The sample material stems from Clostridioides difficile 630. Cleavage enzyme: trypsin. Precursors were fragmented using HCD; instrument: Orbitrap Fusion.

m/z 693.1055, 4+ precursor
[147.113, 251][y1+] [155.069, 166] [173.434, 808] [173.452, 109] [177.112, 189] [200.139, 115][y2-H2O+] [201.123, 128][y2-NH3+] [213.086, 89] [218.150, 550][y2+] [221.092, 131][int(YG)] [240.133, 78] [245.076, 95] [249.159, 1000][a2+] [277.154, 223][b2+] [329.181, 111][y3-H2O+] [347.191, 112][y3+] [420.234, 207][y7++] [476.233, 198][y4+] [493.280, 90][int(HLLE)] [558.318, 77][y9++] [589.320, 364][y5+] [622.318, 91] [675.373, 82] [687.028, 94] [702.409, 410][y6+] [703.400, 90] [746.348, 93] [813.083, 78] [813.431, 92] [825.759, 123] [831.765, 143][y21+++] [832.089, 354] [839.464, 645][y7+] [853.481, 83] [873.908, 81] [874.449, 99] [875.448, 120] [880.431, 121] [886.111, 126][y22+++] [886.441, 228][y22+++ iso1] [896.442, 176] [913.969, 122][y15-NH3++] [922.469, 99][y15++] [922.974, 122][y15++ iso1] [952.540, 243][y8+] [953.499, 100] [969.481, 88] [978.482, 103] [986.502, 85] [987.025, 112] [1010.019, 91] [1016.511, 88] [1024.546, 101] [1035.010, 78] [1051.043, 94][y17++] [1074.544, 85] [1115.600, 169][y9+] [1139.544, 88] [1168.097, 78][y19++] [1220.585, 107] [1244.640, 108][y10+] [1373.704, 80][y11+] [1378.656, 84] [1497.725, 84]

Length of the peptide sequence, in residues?
A total of 23 residues.

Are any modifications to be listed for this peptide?
No modifications to list.

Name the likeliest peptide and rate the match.
IYGTSFEKNKDLEEYLHLLEEAK
P(correct): 99%

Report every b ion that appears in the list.
b2.

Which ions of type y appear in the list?
y1, y2, y3, y4, y5, y6, y7, y8, y9, y10, y11, y15, y17, y19, y21 and y22.

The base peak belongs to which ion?
m/z 249.159 is due to a2+, that is, the first 2 residues (IY), charge 1+, minus CO.